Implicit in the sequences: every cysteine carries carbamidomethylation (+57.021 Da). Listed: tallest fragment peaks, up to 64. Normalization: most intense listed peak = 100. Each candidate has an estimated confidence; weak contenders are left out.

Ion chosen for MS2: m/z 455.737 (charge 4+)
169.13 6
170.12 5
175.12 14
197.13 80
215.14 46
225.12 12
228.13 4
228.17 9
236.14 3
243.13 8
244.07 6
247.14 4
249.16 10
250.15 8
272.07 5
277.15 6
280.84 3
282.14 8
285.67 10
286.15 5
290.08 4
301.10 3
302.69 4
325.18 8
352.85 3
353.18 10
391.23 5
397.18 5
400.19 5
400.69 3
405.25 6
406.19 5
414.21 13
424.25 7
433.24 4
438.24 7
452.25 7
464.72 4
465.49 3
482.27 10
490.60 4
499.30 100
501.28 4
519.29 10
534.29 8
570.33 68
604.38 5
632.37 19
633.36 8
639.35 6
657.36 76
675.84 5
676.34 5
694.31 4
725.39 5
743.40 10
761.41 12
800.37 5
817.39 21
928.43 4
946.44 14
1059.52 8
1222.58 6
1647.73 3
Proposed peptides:
#1 EIGAVKYLECSALT[Dehydrated]QR - 0.85
Calculated monoisotopic mass: 1818.9298 Da
Backbone bonds with an ion: 10 of 15
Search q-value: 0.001
Organism: Mus musculus
Peak labels: y1 (175.12), y4 (499.30), y4++ (250.15), y5 (570.33), y5++ (285.67), y6 (657.36), y7 (817.39), y8 (946.44), y9 (1059.52), y10 (1222.58), y11++ (675.84), b2 (243.13), b7 (761.41), y2-NH3 (286.15), y4-NH3 (482.27), y5-NH3++ (277.15), y6-H2O (639.35), y7-NH3 (800.37), y7-H2O++ (400.19), y7-NH3++ (400.69), y8-H2O (928.43), y8-H2O++ (464.72), b2-H2O (225.12), b3-H2O (282.14), b4-H2O (353.18), b5-H2O (452.25), b7-H2O (743.40), a2 (215.14), int. LT[Dehydrated]-CO (169.13), int. LT[Dehydrated] (197.13), int. GAV (228.13), int. VK (228.17), int. EC-H2O (272.07), int. EC (290.08), int. LT[Dehydrated]Q (325.18), int. VKY (391.23), int. KYL (405.25), int. YLE (406.19), int. KYLE (534.29), y11++ 13C (676.34)

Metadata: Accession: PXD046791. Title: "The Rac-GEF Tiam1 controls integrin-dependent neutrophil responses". The biological material was derived from Mus musculus. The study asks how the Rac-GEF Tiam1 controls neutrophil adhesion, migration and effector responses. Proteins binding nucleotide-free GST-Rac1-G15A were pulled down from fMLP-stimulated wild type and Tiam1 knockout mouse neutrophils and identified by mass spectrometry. Protease used: trypsin. The instrument was Orbitrap Fusion Lumos, and the fragmentation method was HCD.